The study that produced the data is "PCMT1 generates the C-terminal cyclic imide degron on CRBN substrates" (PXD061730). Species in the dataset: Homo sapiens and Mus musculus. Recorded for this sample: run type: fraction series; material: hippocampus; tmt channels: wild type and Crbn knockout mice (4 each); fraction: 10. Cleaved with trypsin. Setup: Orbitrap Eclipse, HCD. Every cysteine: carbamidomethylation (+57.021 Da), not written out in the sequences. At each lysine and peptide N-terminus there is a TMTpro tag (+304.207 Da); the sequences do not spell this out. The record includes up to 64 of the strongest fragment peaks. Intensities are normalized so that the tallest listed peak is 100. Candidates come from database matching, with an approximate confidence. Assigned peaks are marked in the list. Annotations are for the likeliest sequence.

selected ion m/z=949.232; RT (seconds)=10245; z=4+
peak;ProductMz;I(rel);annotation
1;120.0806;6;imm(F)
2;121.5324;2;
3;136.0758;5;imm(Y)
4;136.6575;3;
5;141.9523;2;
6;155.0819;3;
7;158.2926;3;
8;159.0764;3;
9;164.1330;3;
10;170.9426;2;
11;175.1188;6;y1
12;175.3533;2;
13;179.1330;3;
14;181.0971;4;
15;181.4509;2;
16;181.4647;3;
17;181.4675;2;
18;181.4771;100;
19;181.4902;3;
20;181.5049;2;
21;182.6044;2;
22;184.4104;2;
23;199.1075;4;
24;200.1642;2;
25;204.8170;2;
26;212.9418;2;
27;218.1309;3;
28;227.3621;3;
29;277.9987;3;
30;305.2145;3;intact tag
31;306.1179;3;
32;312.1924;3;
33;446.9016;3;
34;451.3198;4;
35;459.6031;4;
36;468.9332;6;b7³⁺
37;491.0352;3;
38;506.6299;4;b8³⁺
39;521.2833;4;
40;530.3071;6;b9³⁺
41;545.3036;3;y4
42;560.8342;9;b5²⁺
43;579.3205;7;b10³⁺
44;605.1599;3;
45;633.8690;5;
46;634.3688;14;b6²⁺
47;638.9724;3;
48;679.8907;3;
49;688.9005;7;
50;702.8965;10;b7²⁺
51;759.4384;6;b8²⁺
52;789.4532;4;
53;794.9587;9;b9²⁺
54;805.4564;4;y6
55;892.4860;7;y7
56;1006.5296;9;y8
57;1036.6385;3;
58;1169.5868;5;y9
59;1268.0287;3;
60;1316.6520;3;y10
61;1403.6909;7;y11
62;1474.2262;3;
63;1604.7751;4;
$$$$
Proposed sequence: GNKPDFHLAM[Oxidation]PTEQAESFYNSFLEQLR (prob. 0.99)
Theoretical neutral mass: 3792.9067 Da | Share of listed intensity explained: 36% | Bond coverage: 14 of 26 | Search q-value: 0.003 | Observed mass: 3792.899 Da | Stretches of unproven order: G1-D5, P11-E16, F22-L23, E24-L26